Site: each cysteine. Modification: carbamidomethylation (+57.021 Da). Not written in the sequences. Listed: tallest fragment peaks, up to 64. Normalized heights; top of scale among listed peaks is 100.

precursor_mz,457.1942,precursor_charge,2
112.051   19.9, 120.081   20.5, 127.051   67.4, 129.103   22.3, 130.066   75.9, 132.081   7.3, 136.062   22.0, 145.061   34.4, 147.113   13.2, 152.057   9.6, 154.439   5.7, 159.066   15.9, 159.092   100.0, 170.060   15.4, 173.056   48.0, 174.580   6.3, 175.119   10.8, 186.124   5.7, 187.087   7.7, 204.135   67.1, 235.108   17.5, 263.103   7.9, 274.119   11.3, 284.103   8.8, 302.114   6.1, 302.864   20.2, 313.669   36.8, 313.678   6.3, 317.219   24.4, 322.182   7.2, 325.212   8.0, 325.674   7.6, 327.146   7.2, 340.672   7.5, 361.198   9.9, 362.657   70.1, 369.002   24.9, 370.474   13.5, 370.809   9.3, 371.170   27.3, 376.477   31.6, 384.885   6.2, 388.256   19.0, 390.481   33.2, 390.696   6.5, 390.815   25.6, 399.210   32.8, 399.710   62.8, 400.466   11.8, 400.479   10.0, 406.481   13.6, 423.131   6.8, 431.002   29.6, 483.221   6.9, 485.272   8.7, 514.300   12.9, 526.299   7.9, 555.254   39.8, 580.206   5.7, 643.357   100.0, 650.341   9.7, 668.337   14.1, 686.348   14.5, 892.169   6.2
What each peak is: 147.11 is y1+ | 204.14 is y2+ | 317.22 is y3+ | 388.26 is y4+ | 555.25 is y5+ | 371.17 is y6++ | 173.06 is b2+ | 129.10 is y1-H2O+ | 186.12 is y2-H2O+ | 643.36 is y6-H3PO4+ | 322.18 is y6-H3PO4++ | 362.66 is y6-NH3++ | 145.06 is a2+ | 159.09 is W immonium
Assignment: GDWS(+79.97)ALGK 99%
Mods: phosphorylation on S4 | Monoisotopic mass: 912.3742 Da | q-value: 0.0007 | Protein match: Gap junction alpha-1 protein (GJA1, P17302) | Neutral mass: 912.374 Da

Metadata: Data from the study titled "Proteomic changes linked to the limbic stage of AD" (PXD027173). Species: Homo sapiens. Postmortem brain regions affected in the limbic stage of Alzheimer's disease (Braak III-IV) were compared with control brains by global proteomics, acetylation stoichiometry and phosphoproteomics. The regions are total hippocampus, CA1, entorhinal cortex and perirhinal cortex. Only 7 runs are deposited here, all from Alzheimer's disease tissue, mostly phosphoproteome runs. Sample conditions: material: brain tissue, entorhinal cortex; clinical group: Alzheimer's disease (Braak stage III-IV); extract: Fe(III)-IMAC phosphopeptide enrichment. Digested with trypsin. The instrument was Q Exactive HF, and the fragmentation method was HCD.